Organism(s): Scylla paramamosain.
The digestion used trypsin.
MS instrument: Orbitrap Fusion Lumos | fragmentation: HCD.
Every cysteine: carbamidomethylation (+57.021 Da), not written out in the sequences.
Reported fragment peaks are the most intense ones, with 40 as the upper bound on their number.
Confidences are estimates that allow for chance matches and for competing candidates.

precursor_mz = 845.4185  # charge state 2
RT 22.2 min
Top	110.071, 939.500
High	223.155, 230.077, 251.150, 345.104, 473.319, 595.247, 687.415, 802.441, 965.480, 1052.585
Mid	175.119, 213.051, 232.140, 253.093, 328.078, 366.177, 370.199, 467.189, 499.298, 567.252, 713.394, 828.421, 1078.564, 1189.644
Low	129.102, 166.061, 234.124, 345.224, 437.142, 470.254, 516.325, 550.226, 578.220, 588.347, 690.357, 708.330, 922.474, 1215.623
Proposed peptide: none found
Measured neutral mass: 1688.822 Da